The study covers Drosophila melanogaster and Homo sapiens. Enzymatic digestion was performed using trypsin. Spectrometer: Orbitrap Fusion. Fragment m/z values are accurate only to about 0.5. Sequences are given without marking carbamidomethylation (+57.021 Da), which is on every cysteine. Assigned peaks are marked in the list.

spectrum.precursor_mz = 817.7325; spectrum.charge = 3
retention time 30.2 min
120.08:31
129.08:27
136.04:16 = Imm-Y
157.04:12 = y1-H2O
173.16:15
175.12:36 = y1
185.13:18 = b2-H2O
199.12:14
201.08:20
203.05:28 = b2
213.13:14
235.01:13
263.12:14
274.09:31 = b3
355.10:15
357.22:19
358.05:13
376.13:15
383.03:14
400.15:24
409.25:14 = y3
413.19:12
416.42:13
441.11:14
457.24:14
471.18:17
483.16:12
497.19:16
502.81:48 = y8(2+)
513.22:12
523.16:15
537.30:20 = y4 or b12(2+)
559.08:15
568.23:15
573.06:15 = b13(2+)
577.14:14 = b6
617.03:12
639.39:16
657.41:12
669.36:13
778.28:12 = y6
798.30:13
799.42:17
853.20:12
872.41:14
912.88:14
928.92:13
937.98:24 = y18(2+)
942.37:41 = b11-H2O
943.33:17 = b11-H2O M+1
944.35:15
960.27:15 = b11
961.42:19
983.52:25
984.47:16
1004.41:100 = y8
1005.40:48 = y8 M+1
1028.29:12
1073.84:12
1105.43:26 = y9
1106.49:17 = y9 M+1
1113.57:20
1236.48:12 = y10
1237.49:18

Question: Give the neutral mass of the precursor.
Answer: Taking the proton mass 1.00728 off the m/z and then multiplying by 3 gives 2450.176 Da.

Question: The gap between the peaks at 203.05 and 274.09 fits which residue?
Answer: gap=71.04; residue=alanine (A); residue mass=71.04

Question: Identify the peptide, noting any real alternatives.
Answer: AMAMATPSAGALAAMTPEQLQAYR
Certainty: high

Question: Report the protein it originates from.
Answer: Splicing factor 3B subunit 1 (Sf3b1, Q9VPR5, Drosophila melanogaster), residues 398 to 421; the same sequence is also encoded elsewhere (other genes: 1).

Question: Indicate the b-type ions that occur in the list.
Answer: b2, b3, b6, b11 and b13.

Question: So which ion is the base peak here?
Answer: That's y8 at m/z 1004.41, in other words the last 8 residues (PEQLQAYR), charge 1+.